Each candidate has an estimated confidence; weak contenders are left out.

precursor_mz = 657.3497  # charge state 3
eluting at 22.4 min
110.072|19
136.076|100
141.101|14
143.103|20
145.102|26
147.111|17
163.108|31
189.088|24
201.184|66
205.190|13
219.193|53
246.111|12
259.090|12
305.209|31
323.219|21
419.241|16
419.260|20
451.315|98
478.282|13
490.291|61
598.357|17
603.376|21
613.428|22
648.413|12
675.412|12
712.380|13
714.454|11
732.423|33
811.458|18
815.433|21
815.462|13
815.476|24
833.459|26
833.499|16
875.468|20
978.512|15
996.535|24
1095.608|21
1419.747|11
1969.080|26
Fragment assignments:
| m/z | ion |
|---|---|
| 451.315 | y1 +K(itraq8) |
| 598.357 | y2 +M(ox) |
| 875.468 | y4 +YN |
| 419.260 | b1 +(itraq8)-N |
| 490.291 | b2 +A |
| 603.376 | b3 +L |
| 732.423 | b4 +E |
| 833.459 | b5 +T |
| 996.535 | b6 +Y |
| 1095.608 | b7 +V |
| 815.462 | b5-H2O |
| 978.512 | b6-H2O |
| 136.076 | imm. Y |
Plausible peptides:
1. (itraq8)-NALETYVYNM(ox)K(itraq8) | secure
PTMs: an iTRAQ 8-plex tag on the N-terminus, oxidation on M10 and an iTRAQ 8-plex tag on K11
Molecular formula: C74[13C]14H140N20[15N]2O26S
Calculated monoisotopic mass: 1969.0440 Da
Precursor mass error: -8.5 ppm
Intensity explained: 45%
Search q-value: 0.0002
Precursor neutral mass: 1969.027 Da
Stretches of unproven order: Y8-N9

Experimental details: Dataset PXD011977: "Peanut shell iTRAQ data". Species of origin: Arachis hypogaea. Digestion protease: trypsin. These spectra were measured on TripleTOF 5600.